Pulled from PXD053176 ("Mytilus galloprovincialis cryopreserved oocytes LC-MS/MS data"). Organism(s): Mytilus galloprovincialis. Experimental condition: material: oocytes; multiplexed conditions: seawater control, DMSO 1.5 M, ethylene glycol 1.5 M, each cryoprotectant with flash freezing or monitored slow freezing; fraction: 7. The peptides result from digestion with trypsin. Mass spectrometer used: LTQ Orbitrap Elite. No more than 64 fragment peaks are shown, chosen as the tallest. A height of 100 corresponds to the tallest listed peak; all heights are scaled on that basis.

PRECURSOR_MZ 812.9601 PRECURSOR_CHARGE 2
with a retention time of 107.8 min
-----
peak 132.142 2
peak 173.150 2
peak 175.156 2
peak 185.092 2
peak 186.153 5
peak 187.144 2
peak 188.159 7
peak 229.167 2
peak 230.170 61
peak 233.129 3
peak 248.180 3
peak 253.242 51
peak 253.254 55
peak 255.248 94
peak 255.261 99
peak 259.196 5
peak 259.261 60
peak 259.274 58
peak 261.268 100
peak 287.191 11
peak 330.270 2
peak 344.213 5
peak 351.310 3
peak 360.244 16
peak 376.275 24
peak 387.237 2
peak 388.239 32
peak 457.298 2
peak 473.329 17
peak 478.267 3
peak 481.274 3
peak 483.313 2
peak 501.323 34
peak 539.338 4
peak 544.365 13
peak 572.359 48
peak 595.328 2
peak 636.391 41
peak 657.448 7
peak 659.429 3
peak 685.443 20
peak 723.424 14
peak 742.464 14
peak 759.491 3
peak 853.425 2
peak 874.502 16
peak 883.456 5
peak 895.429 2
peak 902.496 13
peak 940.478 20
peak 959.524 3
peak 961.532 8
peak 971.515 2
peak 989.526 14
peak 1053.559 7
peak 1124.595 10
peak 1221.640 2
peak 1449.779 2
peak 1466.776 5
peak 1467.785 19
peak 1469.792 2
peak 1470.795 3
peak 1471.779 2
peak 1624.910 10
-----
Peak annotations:
* 230.170 = intact tag
* 259.196 = a1
* 287.191 = b1
* 360.244 = a2
* 376.275 = y1
* 388.239 = b2
* 473.329 = a3
* 483.313 = b3-H2O
* 501.323 = b3
* 539.338 = y2
* 544.365 = a4
* 572.359 = b4
* 636.391 = y3
* 657.448 = a5
* 685.443 = b5
* 723.424 = y4
* 742.464 = b6
* 874.502 = a7
* 883.456 = y5
* 902.496 = b7
* 940.478 = y6
* 961.532 = a8
* 971.515 = b8-H2O
* 989.526 = b8
* 1053.559 = y7
* 1124.595 = y8
* 1624.910 = p
Sequence: (tmt)-GTLALGC(cam)SPYK(tmt), near certain, 99%
Modified residues: a TMT 6/10/11-plex tag on the N-terminus, carbamidomethylation on C7 and a TMT 6/10/11-plex tag on K11
Theoretical neutral mass: 1623.9060 Da
Precursor mass error: -0.2 ppm
Matched intensity: 43%
Bond coverage: 10 of 10
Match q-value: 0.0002
Protein match: Secretory phospholipase A2 (MGAL_10B071357, A0A8B6EPW7)
Species: Mytilus galloprovincialis
Neutral mass: 1623.906 Da